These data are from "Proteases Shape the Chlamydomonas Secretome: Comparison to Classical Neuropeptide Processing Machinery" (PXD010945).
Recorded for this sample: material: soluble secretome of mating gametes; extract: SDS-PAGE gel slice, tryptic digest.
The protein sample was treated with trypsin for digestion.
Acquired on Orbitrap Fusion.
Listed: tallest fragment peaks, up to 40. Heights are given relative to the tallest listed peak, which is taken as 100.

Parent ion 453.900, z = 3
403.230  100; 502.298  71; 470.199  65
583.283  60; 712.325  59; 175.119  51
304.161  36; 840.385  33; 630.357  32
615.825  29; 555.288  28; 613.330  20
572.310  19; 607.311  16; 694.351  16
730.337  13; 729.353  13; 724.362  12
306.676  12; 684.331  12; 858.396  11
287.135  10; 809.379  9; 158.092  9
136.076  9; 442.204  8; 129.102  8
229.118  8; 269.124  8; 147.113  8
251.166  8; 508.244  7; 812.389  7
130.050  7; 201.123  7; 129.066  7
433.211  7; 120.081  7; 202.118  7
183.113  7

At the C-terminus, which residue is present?
Arginine, written R.

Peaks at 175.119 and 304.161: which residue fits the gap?
Gap: 129.042 | Match: glutamate (E) | Residue mass: 129.043

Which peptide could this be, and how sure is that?
ESDRLEQVVER, probability 99%

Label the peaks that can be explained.
y3: 403.23
y4: 502.30
b4-H2O: 470.20
b5-H2O: 583.28
b6-H2O: 712.33
y1: 175.12
y2: 304.16
b7-H2O: 840.39
y5: 630.36
y10++: 615.83
y5-NH3: 613.33
y9++: 572.31
y10-NH3++: 607.31
b6: 730.34
y5-H2O++: 306.68
b7: 858.40
y2-NH3: 287.14
y1-NH3: 158.09
int VE: 229.12
int VE-CO: 201.12
y3++: 202.12

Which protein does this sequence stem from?
TROVE domain-containing protein (CHLRE_17g725750v5, A0A2K3CQL0), residues 631 to 641.

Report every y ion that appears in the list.
y1, y2, y3, y4, y5, y9 and y10.

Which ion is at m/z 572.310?
mz=572.310; ion=y9++; description=the last 9 residues (DRLEQVVER), charge 2+